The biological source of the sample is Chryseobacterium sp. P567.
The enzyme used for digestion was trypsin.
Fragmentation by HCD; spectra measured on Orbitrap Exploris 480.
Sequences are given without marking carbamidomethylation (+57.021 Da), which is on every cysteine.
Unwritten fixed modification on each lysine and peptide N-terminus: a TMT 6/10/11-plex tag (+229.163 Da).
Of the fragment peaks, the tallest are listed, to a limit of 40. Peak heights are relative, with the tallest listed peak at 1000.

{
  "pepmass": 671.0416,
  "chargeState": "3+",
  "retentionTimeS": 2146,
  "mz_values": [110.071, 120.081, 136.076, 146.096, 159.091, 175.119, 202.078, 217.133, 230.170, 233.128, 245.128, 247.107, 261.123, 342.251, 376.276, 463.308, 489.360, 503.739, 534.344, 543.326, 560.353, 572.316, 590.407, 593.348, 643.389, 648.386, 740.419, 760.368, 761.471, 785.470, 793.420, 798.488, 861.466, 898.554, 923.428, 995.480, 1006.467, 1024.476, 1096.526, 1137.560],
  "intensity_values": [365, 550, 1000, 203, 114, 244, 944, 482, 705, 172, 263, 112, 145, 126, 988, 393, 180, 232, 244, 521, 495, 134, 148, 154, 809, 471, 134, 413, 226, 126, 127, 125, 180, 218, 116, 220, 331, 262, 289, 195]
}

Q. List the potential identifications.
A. ADGTGEYTIILNASK (0.99)

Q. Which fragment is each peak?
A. 136.076 (immonium Y), 230.170 (intact tag), 376.276 (y1), 463.308 (y2), 534.344 (y3), 648.386 (y4), 760.368 (b6), 761.471 (y5), 923.428 (b7), 1006.467 (b8-H2O), 1024.476 (b8), 1137.560 (b9)

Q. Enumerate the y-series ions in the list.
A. y1, y2, y3, y4 and y5.